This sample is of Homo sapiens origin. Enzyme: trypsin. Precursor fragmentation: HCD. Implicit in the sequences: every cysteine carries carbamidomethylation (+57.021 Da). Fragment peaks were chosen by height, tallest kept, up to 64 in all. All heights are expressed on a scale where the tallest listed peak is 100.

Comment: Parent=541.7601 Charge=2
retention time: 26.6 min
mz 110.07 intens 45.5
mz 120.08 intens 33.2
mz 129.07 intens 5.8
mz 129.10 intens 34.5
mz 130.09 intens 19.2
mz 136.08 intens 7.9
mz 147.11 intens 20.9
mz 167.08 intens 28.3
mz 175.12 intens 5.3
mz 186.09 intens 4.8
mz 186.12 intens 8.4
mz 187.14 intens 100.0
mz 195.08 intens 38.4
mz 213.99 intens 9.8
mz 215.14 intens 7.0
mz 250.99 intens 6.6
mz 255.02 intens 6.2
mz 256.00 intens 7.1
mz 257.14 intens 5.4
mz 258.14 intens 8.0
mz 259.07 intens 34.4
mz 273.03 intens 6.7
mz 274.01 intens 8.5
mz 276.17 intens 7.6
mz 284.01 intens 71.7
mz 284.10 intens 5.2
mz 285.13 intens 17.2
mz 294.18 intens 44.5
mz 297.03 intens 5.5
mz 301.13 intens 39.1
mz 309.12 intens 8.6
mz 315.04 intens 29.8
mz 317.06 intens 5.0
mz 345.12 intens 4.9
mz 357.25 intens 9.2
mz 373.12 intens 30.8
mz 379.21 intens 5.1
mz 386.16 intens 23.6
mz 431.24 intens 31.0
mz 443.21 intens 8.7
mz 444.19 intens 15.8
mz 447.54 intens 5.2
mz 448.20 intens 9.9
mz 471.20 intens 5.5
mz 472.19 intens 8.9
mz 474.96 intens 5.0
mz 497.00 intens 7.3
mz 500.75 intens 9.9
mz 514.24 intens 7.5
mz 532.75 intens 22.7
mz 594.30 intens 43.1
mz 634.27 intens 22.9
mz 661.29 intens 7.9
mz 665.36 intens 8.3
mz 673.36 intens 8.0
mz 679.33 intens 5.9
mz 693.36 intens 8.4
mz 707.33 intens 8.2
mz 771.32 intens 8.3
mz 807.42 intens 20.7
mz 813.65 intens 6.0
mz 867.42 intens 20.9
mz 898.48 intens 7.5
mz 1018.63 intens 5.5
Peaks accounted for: 110.07 [immonium H]; 120.08 [immonium F]; 129.10 [y1-18]; 130.09 [y1-17]; 136.08 [immonium Y]; 147.11 [y1]; 257.14 [internal HF-28]; 259.07 [b2-17]; 276.17 [y2-18]; 285.13 [internal HF]; 294.18 [y2]; 301.13 [internal YH]; 373.12 [b3-17]; 386.16 [b6-18(2+)]; 431.24 [y3]; 448.20 [internal YHF]; 471.20 [b4-18]; 472.19 [b4-17]; 514.24 [internal NVYH]; 532.75 [precursor-18(2+)]; 594.30 [y4]; 634.27 [b5-18]; 693.36 [y5]; 771.32 [b6-18]; 807.42 [y6]
Possible peptides: {"QM(ox)NVYHFK": "very strong, 99%"}
Modifications: oxidation on M2; Precursor error: +3.8 ppm; Matched intensity: 51%; Backbone bonds with an ion: 6 of 7; Measured neutral mass: 1081.506 Da; Order not shown by the fragments: Q1-M2